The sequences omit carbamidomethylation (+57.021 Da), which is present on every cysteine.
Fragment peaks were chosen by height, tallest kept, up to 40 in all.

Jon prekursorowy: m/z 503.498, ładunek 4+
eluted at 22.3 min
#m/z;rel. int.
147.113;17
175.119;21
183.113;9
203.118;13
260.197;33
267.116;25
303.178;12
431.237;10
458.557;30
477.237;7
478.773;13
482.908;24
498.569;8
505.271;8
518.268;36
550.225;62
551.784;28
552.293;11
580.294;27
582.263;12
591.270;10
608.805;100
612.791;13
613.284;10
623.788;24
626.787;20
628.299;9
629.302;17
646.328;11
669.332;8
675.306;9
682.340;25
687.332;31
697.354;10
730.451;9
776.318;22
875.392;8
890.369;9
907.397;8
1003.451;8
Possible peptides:
- ISREECDKYALQSQQR: secure, 99%
Mods: only the fixed ones
Theoretical neutral mass: 2009.9589 Da
Matched intensity: 23%
Cleavages seen: 8 of 15
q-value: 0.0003
From protein: 3-ketoacyl-CoA thiolase, mitochondrial (ACAA2, P42765)
Position in protein: 174-189
Species: Homo sapiens
Order not fixed by the main ion series: I1-D7, K8-Y9
Assigned peaks:
175.119  y1
183.113  b2-18
303.178  y2
431.237  y3
498.569  b12(3+)
518.268  y4
582.263  b9-18(2+)
591.270  b9(2+)
626.787  b10(2+)
629.302  y5-17
646.328  y5
890.369  b7

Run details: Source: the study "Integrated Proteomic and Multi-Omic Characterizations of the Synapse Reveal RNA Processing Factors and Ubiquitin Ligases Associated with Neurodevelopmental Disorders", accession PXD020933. The study's record names Homo sapiens and Mus musculus. Sample conditions: strain: hiPSC-derived induced neurons; material: induced neurons; time: 3 weeks; extract: postsynaptic density fraction. Protease used: trypsin. The instrument was Q Exactive, and the fragmentation method was HCD.